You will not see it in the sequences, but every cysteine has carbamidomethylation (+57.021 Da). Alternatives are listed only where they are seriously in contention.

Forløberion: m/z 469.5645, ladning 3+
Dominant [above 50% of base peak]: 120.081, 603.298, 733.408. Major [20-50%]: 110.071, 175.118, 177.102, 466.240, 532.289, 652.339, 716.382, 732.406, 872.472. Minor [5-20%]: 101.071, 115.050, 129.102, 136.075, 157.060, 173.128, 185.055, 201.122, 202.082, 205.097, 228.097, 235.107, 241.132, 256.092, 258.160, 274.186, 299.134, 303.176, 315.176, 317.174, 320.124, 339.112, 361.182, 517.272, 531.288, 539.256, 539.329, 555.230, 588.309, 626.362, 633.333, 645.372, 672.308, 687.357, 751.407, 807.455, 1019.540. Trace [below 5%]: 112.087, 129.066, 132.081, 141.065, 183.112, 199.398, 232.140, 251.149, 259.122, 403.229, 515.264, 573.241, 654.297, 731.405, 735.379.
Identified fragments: 101.071 [internal AG-CO], 110.071 [H immonium], 112.087 [R-NH3 immonium], 120.081 [F immonium], 129.066 [internal AG], 136.075 [Y immonium], 175.118 [y1], 177.102 [internal FG-CO], 185.055 [b2-NH3], 202.082 [b2], 205.097 [internal FG], 232.140 [y2], 235.107 [internal YA], 251.149 [internal IH], 256.092 [b3-NH3], 303.176 [y3], 320.124 [internal DFG], 466.240 [y4], 603.298 [y5], 716.382 [y6], 872.472 [y8], 1019.540 [y9]
Putative IDs:
- SNADFGVIHYAGR (confident, 99%)
Mods: none; Elemental formula: C62H91N19O19; Theoretical neutral mass: 1405.6739 Da; Precursor mass error: -1.6 ppm; Intensity explained: 54%; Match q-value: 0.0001; Neutral mass: 1405.672 Da; Residues the ladder does not order: S1-N2, A3-D4, G6-V7

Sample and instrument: Source organism: Schistosoma mansoni. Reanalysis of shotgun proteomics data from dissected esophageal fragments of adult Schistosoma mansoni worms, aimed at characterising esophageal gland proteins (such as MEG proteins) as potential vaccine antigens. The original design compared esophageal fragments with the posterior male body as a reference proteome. Sample conditions: material: esophageal fragment of adult worm; time: adult, 45 days after mouse infection. Protein digestion was performed with trypsin. Run on Q Exactive HF.